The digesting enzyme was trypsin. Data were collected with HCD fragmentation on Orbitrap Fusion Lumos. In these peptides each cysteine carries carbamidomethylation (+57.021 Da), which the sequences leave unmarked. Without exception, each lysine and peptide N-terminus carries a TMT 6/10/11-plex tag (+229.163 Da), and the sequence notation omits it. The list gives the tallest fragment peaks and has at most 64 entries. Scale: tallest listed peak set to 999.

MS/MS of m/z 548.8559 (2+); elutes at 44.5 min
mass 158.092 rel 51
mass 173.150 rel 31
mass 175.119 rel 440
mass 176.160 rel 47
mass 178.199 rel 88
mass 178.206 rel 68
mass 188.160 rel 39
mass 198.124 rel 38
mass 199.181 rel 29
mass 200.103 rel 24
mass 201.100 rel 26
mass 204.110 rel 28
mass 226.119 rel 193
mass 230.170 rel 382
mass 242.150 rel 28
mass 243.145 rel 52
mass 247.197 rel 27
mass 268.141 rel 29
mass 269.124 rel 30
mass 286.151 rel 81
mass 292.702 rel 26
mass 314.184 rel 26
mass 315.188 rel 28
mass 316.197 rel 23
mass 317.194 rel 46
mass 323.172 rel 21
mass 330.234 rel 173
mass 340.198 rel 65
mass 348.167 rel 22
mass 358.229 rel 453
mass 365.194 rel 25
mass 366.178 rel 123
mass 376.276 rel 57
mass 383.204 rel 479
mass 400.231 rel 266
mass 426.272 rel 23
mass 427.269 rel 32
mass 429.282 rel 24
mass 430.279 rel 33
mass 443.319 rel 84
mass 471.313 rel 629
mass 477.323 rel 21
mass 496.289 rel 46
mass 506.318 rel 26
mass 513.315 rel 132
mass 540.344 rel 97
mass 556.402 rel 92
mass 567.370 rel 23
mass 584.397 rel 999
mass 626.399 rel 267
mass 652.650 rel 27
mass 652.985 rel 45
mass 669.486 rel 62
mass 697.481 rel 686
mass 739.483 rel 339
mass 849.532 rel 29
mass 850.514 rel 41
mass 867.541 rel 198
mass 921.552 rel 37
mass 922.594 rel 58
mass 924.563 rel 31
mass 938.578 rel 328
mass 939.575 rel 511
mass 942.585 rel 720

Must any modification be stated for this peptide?
None.

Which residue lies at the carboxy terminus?
It is arginine (R).

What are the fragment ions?
y(1) (175.119) | y(3) (400.231) | y(4) (513.315) | y(5) (626.399) | y(6) (739.483) | b(1) (358.229) | b(2) (471.313) | b(3) (584.397) | b(4) (697.481) | b(6) (922.594) | y(1)-NH3 (158.092) | y(2)-NH3 (286.151) | y(3)-NH3 (383.204) | y(4)-NH3 (496.289) | b(3)-NH3 (567.370) | a(1) (330.234) | a(2) (443.319) | a(3) (556.402) | a(4) (669.486) | p-NH3 2+ (540.344) | internal PQ-CO (198.124) | internal PQ (226.119) | tag ion (230.170)

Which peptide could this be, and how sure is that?
QIIIPQR 99%

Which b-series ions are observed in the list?
b1, b2, b3, b4 and b6.